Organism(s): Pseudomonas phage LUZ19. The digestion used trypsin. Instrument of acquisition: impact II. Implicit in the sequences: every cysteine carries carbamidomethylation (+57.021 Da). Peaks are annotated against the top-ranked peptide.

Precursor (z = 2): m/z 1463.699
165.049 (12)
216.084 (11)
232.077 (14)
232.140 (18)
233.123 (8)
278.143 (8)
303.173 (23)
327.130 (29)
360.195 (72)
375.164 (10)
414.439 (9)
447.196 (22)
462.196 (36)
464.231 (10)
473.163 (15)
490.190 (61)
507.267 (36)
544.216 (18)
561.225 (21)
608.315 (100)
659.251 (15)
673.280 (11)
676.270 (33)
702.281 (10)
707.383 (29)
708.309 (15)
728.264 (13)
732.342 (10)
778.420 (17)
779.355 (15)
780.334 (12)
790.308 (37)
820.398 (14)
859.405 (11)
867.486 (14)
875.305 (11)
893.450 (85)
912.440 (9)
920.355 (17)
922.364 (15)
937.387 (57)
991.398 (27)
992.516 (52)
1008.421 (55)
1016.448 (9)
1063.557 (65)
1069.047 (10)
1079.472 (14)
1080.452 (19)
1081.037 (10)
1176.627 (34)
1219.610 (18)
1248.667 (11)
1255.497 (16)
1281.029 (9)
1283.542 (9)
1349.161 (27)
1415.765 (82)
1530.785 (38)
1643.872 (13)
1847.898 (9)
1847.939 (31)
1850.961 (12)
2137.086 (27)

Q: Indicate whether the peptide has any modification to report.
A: Yes. What should be reported: oxidation on M11.

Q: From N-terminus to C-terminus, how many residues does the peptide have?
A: It contains 28 residues.

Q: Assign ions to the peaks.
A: {"y2": 232.14, "y3": 303.17, "b3": 327.13, "y4": 360.20, "NPY internal": 375.16, "a4": 462.20, "b4-NH3": 473.16, "b4": 490.19, "y5": 507.27, "y6": 608.32, "b5-NH3": 659.25, "b5": 676.27, "y7": 707.38, "PYWNF internal": 708.31, "y8": 778.42, "PYWNFA internal": 779.36, "b6": 790.31, "y9": 893.45, "b7-NH3": 920.36, "b7": 937.39, "b8-NH3": 991.40, "y10": 992.52, "b8": 1008.42, "y11": 1063.56, "y22++": 1069.05, "b9": 1079.47, "y12": 1176.63, "y26++": 1349.16, "y15": 1415.77, "y16": 1530.79, "y17": 1643.87, "y19": 1847.94, "y22": 2137.09}

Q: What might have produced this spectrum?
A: DNPYWNFAAGM[Oxidation]LDPAALAVDAVTFGAGR, probability 0.99

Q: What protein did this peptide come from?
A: Internal virion protein (gp37, A9J7C5), residues 164 to 191.

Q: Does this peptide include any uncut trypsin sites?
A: It has none.